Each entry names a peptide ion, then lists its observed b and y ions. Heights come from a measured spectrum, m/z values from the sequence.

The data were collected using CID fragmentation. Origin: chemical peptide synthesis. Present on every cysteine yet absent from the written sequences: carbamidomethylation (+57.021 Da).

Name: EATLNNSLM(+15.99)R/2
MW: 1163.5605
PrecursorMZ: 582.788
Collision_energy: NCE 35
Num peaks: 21
175.119 6 y1
201.087 3 b2
302.135 7 b3
322.154 20 y2
375.682 2 y6^2
415.219 7 b4
432.224 12 y7^2
435.238 19 y3
482.748 63 y8^2
518.266 8 y9^2
522.270 34 y4
529.262 6 b5
636.313 58 y5
643.305 4 b6
730.337 1 b7
750.356 100 y6
843.421 2 b8
863.440 19 y7
964.488 10 y8
990.456 5 b9
1035.525 4 y9

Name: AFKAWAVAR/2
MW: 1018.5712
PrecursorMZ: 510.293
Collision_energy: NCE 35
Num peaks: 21
175.119 4 y1
219.113 3 b2
246.156 4 y2
337.193 1 y6^2
338.184 1 b6^2
345.224 8 y3
347.208 10 b3
387.719 1 b7^2
401.240 90 y7^2
416.262 24 y4
418.245 38 b4
423.237 1 b8^2
474.774 14 y8^2
602.341 78 y5
604.324 14 b5
673.378 100 y6
675.361 7 b6
774.430 4 b7
801.473 15 y7
845.467 4 b8
948.541 1 y8

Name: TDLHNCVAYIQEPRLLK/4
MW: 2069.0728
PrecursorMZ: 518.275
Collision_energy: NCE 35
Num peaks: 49
147.113 1 y1
187.144 1 y3^2
209.483 1 y5^3
217.082 3 b2
234.116 1 b4^2
252.497 1 y6^3
260.197 1 y2
265.195 1 y4^2
295.184 1 y7^3
313.721 2 y5^2
330.166 1 b3
332.878 1 y8^3
371.153 3 b6^2
373.281 1 y3
378.242 1 y6^2
387.233 4 y9^3
410.912 6 y10^3
420.687 17 b7^2
442.272 12 y7^2
443.934 2 y11^3
456.206 6 b8^2
467.225 1 b4
497.278 1 y12^3
498.814 10 y8^2
535.292 1 y13^3
537.737 2 b9^2
580.345 30 y9^2
580.979 31 y14^3
581.268 31 b5
594.279 1 b10^2
604.302 1 b15^3
615.864 100 y10^2
618.673 54 y15^3
626.435 12 y5
657.016 10 y16^3
665.398 6 y11^2
722.830 1 b12^2
741.298 3 b6
745.413 1 y12^2
755.477 1 y6
802.435 1 y13^2
840.367 2 b7
849.407 1 b14^2
883.536 1 y7
905.949 1 b15^2
911.404 2 b8
996.620 1 y8
1074.467 1 b9
1187.551 1 b10

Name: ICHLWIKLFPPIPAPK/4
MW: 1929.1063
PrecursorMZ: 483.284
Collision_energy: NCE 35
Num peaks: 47
147.113 1 y1
158.105 1 y3^2
206.631 6 y4^2
244.166 3 y2
263.173 1 y5^2
315.203 1 y3
317.846 1 b7^3
355.541 1 b8^3
355.676 1 b5^2
360.226 2 y7^2
404.563 1 b9^3
411.181 1 b3
412.218 51 b6^2
412.255 51 y4
433.760 1 y8^2
436.914 30 b10^3
469.265 100 b11^3
469.623 100 y12^3
490.302 1 y9^2
506.960 18 b12^3
507.318 18 y13^3
524.265 1 b4
525.340 1 y5
532.807 1 b8^2
539.311 1 b13^3
553.004 1 y14^3
554.350 1 y10^2
562.990 1 b14^3
595.341 1 b15^3
606.342 3 b9^2
606.348 3 y15^3
610.892 1 y11^2
622.392 3 y6
654.868 11 b10^2
703.394 15 b11^2
703.932 15 y12^2
710.344 1 b5
719.445 1 y7
759.936 14 b12^2
760.474 14 y13^2
823.428 1 b6
843.981 1 b14^2
866.513 1 y8
892.508 1 b15^2
1064.607 1 b8
1211.676 1 b9
1220.776 1 y11